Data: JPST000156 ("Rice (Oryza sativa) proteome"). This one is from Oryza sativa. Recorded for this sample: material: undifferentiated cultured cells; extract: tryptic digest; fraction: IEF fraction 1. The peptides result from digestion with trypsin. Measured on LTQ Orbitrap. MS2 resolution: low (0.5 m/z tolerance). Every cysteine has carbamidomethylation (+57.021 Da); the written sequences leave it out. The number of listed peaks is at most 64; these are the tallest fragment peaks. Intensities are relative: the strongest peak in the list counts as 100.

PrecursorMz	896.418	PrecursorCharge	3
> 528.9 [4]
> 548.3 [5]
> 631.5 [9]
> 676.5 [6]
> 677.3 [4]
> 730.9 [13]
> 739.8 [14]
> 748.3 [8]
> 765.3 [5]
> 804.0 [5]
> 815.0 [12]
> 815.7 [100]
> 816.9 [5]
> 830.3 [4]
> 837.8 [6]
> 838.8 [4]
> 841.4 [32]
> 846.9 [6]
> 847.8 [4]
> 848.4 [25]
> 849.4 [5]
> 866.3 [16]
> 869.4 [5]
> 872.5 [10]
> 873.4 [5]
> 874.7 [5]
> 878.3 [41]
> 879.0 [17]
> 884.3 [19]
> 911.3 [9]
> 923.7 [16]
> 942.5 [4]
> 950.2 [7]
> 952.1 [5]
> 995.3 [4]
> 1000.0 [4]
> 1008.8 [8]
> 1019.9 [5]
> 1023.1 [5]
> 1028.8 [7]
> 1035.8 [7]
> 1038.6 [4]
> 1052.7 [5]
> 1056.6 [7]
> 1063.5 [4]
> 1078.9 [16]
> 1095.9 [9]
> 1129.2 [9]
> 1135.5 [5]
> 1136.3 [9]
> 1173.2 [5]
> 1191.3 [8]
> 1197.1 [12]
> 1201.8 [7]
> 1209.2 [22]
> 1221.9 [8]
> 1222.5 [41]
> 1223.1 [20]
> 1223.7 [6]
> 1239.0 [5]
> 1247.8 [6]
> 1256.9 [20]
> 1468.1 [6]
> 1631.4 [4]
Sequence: EFSDSSNVETICVYGGTPISQQIR (probable)
Modifications: only the fixed ones | Explained intensity: 30% | Neutral mass: 2686.232 Da
Annotated peaks:
y5+ 631.5
y7+ 841.4
y8+ 942.5
y10+ 1056.6
y10++ 528.9
y13++ 739.8
y15++ 846.9
y16++ 911.3
b8+ 866.3
b9+ 995.3
b17++ 923.7
b21++ 1136.3
b23++ 1256.9
y13-H2O++ 730.9
y22-H2O++ 1197.1
b8-H2O+ 848.4
b19-H2O++ 1019.9
b20-H2O++ 1063.5
b11-H2O+ or b22-H2O++ 1191.3